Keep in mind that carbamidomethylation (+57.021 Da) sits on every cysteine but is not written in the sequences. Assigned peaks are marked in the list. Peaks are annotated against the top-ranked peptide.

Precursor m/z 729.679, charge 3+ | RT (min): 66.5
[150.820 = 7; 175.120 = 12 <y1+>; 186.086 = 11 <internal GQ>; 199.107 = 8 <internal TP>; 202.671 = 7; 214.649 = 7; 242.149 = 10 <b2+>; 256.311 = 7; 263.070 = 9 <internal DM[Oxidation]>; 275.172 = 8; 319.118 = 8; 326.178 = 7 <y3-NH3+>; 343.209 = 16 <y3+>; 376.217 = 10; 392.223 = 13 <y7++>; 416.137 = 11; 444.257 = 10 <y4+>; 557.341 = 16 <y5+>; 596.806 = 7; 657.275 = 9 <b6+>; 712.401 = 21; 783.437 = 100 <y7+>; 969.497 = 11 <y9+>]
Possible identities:
- LQDDGQVTVDM[Oxidation]GEPELTPAR 90%
Modifications: oxidation on M11
Elemental formula: C90H147N25O36S
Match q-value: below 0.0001
Protein's organism: Cupriavidus metallidurans
Precursor neutral mass: 2186.015 Da
Stretches of unproven order: L1-Q2, D3-Q6, V7-M11, G12-E13, P14-E15, P18-A19

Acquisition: Sampled organism(s): Cupriavidus metallidurans CH34. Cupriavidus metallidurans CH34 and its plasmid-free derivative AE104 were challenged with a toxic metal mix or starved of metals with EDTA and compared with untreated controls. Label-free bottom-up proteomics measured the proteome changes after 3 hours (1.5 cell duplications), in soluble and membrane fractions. Experimental condition: medium: Tris-buffered mineral salt medium with sodium gluconate. enzyme=trypsin. Measured on Orbitrap Exploris 480 (HCD).